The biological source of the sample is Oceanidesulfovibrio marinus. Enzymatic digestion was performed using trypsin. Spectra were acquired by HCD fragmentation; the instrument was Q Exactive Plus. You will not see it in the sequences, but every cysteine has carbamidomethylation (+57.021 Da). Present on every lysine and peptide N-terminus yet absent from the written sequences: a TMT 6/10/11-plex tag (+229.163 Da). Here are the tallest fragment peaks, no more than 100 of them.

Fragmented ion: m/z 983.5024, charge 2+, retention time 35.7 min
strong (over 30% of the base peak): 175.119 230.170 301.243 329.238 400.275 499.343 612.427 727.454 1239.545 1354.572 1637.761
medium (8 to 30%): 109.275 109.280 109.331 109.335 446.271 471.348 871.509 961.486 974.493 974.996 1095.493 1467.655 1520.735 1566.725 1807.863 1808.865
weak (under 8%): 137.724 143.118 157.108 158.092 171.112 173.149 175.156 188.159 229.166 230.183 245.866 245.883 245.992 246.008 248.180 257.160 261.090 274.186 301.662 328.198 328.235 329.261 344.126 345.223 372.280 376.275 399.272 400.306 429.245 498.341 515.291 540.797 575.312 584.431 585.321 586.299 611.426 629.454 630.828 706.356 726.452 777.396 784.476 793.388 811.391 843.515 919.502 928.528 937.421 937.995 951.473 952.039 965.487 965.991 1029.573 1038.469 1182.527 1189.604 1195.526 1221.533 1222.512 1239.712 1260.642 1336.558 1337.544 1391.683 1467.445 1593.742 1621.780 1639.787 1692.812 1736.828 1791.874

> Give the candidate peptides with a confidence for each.
VAVIN(+0.98)GSGTCAMETAVR (99%)

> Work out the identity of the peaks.
727.45	b5
1239.55	y12
499.34	b3
329.24	b1
400.28	b2
230.17	intact tag
175.12	y1
301.24	a1
612.43	b4
1637.76	y16
1354.57	y13
1467.66	y14
975.00	precursor-18^2+ isotope
446.27	y4
974.49	precursor-18^2+
1566.73	y15
1095.49	y10
471.35	a3
1520.74	b13
871.51	b7
372.28	a2
784.48	b6
1260.64	b11
1182.53	y11
1029.57	b9
575.31	y5
1791.87	b16
345.22	y3
257.16	y2-17
1038.47	y9
777.40	y7
1189.60	b10
937.42	y8
1391.68	b12
928.53	b8
584.43	a4
171.11	internal AV
328.20	y3-17
274.19	y2
158.09	y1-17
706.36	y6
157.11	y1-18
1692.81	b15
1221.53	y12-18
1336.56	y13-18
1337.54	y13-17
429.25	y4-17
843.52	a7
261.09	internal ME
143.12	internal AV-28
1621.78	b14
1222.51	y12-17